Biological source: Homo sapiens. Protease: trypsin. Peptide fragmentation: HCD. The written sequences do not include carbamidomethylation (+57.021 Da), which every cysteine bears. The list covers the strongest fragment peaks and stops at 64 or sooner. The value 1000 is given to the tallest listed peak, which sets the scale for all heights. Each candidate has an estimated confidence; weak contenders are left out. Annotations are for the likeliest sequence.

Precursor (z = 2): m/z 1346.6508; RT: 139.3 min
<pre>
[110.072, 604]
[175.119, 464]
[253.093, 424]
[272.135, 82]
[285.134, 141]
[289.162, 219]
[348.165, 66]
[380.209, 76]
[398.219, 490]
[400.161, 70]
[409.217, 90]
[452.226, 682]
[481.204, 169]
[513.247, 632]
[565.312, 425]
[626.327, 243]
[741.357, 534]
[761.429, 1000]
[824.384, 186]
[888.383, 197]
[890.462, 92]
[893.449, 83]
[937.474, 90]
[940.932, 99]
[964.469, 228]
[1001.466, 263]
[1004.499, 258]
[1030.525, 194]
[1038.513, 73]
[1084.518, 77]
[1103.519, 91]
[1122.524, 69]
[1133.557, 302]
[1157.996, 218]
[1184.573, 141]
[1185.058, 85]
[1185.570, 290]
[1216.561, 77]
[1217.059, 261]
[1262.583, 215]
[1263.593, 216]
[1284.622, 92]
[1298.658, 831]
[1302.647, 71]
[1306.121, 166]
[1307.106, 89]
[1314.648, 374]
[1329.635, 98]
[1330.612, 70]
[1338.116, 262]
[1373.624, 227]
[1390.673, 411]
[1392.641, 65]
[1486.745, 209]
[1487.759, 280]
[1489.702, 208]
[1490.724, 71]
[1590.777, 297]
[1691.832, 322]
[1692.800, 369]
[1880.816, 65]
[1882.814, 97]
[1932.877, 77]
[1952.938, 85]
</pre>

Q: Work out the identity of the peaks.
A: {"175.119": "y1 +R", "289.162": "y2 +N", "452.226": "y3 +Y", "565.312": "y4 +I", "761.429": "y6 +PV", "890.462": "y7 +E", "1004.499": "y8 +N", "1133.557": "y9 +E", "1262.583": "y10 +E", "1390.673": "y11 +Q", "1489.702": "y12 +V", "1590.777": "y13 +T", "1691.832": "y14 +T", "1216.561": "y20(2+)", "398.219": "b3 +IFH", "513.247": "b4 +D", "626.327": "b5 +L", "741.357": "b6 +D", "888.383": "b7 +M[+15.9949]", "1001.466": "b8 +L", "1302.647": "b11 +TTV", "272.135": "y2-NH3", "1373.624": "y11-NH3", "1184.573": "y20-CH4SO(2+)", "380.209": "b3-H2O", "937.474": "b8-CH4SO", "1084.518": "b9-H2O", "1185.570": "b10-H2O", "1284.622": "b11-H2O", "1314.648": "prec-CH4SO(2+)", "1338.116": "prec-NH3(2+)", "253.093": "internal HD", "285.134": "internal FH", "400.161": "internal FHD", "481.204": "internal HDLD", "110.072": "imm. H", "1263.593": "y10 13C"}

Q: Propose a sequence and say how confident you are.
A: IFHDLDM[+15.9949]LTTVQEENEPVIYNR
How sure: confident

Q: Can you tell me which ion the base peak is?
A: The peak at m/z 761.429 is y6: the last 6 residues (PVIYNR), charge 1+.

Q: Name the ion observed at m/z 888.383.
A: The peak at m/z 888.383 belongs to b7, i.e. the first 7 residues (IFHDLDM), charge 1+.